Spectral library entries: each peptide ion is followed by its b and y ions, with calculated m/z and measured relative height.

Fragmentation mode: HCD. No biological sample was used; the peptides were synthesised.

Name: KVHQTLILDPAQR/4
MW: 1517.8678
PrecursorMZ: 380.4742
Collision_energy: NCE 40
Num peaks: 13
165.1009 2 b4³⁺
175.1190 100 y1
236.1373 14 y4²⁺
297.6715 10 b5²⁺
303.1775 25 y2
354.2136 18 b6²⁺
374.2146 36 y3
471.2674 41 y4
493.2881 4 b4
594.3358 6 b5
646.3595 8 y11²⁺
707.4199 10 b6
820.5040 3 b7

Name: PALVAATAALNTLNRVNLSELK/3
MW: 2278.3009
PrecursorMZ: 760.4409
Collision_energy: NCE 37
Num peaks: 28
147.1128 17 y1
169.0972 100 b2
260.1969 23 y2
282.1812 74 b3
381.2496 12 b4
389.2395 3 y3
452.2867 5 b5
476.2715 9 y4
523.3239 2 b6
589.3555 4 y5
703.3985 4 y6
757.4385 3 y13²⁺
766.4457 2 b9
792.9570 5 y14²⁺
802.4669 2 y7
828.4756 5 y15²⁺
878.9995 6 y16²⁺
914.5180 7 y17²⁺
950.0366 11 y18²⁺
958.5680 2 y8
999.5707 5 y19²⁺
1072.6110 4 y9
1185.6949 4 y10
1286.7427 5 y11
1400.7856 11 y12
1513.8696 8 y13
1584.9067 6 y14
1655.9438 2 y15

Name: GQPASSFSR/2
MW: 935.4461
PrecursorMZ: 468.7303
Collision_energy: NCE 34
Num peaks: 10
175.1190 5 y1
186.0873 24 b2
262.1510 2 y2
283.1401 1 b3
376.1903 28 y7²⁺
409.2194 4 y3
496.2514 8 y4
583.2834 43 y5
654.3206 37 y6
751.3734 100 y7

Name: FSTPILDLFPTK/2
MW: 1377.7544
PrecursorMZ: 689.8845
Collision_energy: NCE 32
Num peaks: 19
147.1128 11 y1
235.1077 15 b2
248.1605 9 y2
336.1554 2 b3
345.2133 98 y3
433.2082 1 b4
473.7840 1 y8²⁺
492.2816 30 y4
522.3104 77 y9²⁺
546.2922 1 b5
572.8342 16 y10²⁺
605.3657 24 y5
720.3926 39 y6
833.4767 89 y7
887.4873 1 b8
946.5608 31 y8
1043.6135 100 y9
1144.6613 11 y10
1231.6932 7 y11

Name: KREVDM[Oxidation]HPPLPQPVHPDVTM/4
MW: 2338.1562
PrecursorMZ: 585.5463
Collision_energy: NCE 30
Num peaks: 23
150.0583 100 y1
251.1060 24 y2
407.2133 10 b10³⁺
439.5642 4 b11³⁺
456.7214 14 b7²⁺
482.2504 7 b12³⁺
505.2478 16 b8²⁺
522.2695 2 y14³⁺
553.7742 8 b9²⁺
562.2542 3 y5
593.3104 9 b15³⁺
610.3162 81 b10²⁺
628.3413 20 b5
658.8427 4 b11²⁺
664.0036 69 b17³⁺
697.0264 48 b18³⁺
722.8719 18 b12²⁺
730.7090 33 b19³⁺
775.3767 3 b6
820.9325 11 b14²⁺
889.4620 28 b15²⁺
895.4342 15 y8
912.4356 24 b7

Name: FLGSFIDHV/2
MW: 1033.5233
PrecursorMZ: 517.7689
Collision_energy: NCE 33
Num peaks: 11
118.0863 14 y1
255.1452 57 y2
261.1598 26 b2
318.1812 5 b3
370.1721 39 y3
405.2133 3 b4
483.2562 15 y4
630.3246 15 y5
717.3566 11 y6
774.3781 100 y7
887.4622 19 y8

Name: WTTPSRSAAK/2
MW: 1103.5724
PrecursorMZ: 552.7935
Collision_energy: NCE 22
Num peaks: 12
147.1128 32 y1
218.1499 9 y2
288.1343 50 b2
358.7061 11 y7²⁺
389.1819 20 b3
409.2299 82 y8²⁺
459.7538 21 y9²⁺
716.4050 100 y7
817.4526 84 y8
887.4370 14 b8
918.5003 16 y9
958.4741 40 b9

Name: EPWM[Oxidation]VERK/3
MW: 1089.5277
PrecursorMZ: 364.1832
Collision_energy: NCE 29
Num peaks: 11
147.1128 19 y1
152.1106 11 y2²⁺
266.1661 37 y4²⁺
303.2139 31 y2
339.6838 69 y5²⁺
432.2565 66 y3
432.7234 85 y6²⁺
481.2498 20 y7²⁺
531.3250 100 y4
678.3604 55 y5
864.4396 5 y6